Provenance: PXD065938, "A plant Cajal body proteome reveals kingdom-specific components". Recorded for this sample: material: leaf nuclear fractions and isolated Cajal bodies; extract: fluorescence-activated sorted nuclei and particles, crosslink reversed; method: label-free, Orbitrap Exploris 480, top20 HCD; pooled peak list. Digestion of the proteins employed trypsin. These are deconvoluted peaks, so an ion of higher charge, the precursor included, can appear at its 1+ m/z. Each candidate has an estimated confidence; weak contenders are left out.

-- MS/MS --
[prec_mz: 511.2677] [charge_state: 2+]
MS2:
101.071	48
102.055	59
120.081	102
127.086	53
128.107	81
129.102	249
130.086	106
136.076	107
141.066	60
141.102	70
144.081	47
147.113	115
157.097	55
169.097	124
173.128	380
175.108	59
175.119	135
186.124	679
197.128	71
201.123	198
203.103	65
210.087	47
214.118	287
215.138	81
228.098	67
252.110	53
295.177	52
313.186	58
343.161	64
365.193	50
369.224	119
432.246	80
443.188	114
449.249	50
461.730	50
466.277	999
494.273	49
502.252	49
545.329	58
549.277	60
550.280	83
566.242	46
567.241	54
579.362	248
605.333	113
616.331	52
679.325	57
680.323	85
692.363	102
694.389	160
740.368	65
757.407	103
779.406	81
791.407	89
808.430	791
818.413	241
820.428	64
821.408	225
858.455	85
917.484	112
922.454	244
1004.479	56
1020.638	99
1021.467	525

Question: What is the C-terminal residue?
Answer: Lysine, i.e. K.

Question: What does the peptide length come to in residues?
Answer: Its length is 9 residues.

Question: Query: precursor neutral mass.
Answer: 1020.521 Da, found by subtracting 1.00728 from the m/z and multiplying the difference by 2.

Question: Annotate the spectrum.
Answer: {"y1+": 147.113, "y4+": 432.246, "y5+": 545.329, "y6+": 692.363, "y7+": 821.408, "y8+": 922.454, "y8++": 461.730, "b2+": 201.123, "y1-H2O+": 129.102, "y1-NH3+": 130.086, "y7-CH4SO+": 757.407, "y8-CH4SO+": 858.455, "a2+": 173.128, "Imm-E": 102.055}

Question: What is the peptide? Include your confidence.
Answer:
* VTEM(ox)IGVEK - firm, 99%

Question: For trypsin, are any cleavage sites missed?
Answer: Count: 0.

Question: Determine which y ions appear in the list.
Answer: y1, y4, y5, y6, y7 and y8.